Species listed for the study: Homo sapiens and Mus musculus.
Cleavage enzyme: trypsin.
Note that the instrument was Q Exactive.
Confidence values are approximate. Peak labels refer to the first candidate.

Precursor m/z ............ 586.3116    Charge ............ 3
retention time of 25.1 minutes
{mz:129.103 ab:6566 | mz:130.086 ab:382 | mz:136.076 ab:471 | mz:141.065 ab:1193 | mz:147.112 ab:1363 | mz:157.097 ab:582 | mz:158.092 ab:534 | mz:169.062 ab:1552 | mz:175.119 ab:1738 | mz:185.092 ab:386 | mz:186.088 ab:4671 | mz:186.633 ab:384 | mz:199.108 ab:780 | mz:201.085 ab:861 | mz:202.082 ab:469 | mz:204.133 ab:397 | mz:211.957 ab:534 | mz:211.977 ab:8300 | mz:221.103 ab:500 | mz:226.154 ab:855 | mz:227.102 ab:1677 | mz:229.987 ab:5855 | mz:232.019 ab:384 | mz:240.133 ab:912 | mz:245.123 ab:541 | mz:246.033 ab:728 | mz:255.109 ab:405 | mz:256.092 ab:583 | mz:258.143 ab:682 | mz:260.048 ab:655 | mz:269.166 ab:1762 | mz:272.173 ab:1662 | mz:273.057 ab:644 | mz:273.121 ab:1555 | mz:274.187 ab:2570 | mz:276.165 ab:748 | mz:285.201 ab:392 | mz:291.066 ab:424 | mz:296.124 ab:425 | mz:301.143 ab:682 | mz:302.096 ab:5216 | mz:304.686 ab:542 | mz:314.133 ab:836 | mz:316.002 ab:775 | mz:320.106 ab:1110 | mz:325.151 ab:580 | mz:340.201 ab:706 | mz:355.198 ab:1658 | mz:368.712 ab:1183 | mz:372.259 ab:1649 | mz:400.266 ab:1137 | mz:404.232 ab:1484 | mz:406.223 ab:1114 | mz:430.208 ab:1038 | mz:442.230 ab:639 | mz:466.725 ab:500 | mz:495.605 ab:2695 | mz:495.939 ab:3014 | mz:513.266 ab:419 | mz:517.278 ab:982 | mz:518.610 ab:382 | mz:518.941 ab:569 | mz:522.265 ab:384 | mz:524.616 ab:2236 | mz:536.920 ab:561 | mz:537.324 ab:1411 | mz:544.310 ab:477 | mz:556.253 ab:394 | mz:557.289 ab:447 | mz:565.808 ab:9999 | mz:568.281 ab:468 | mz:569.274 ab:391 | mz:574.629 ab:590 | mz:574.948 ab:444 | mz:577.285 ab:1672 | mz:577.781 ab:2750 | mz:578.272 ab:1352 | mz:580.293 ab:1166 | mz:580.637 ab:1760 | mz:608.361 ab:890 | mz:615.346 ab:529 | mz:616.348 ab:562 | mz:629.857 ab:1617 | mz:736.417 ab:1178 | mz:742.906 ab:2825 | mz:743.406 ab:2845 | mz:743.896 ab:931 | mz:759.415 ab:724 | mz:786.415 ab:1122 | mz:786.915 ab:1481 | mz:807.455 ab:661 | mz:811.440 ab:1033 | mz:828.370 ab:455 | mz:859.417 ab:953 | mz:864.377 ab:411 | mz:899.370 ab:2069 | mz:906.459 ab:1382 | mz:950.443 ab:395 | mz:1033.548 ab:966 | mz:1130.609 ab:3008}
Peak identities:
- y1, 175.119
- y2, 272.173
- y3, 400.266
- y4, 537.324
- y4(2+), 269.166
- y5, 608.361
- y5(2+), 304.686
- y6(2+), 340.201
- y7, 736.417
- y7(2+), 368.712
- y8, 807.455
- y8(2+), 404.232
- y10, 1033.548
- y10(2+), 517.278
- y11, 1130.609
- y11(2+), 565.808
- y12(2+), 629.857
- y14(2+), 742.906
- y14(3+), 495.605
- y15(2+), 786.415
- y15(3+), 524.616
- b2, 186.088
- b3, 273.121
- b9, 950.443
- y11-NH3(2+), 557.289
- b2-NH3, 169.062
- b3-H2O, 255.109
- b3-NH3, 256.092
- b9-H2O(2+), 466.725
- a2, 158.092
- a3, 245.123
- prec-H2O(3+), 580.293
- prec-NH3(3+), 580.637
- SPE-H2O internal, 296.124
- SPE internal, 314.133
- PEK internal, 355.198
- SPEK internal, 442.230
- y14(3+) isotope, 495.939
- y14(2+) isotope, 743.406
- y15(2+) isotope, 786.915
Shortlist:
* ANSPEKPPEAGAAHKPR (0.90)
Mods: none
Calculated mass: 1755.9016 Da
Precursor error: +6.4 ppm
Cleavages seen: 13 of 16
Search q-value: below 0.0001
Residues the ladder does not order: A1-N2, P4-E5, P8-E9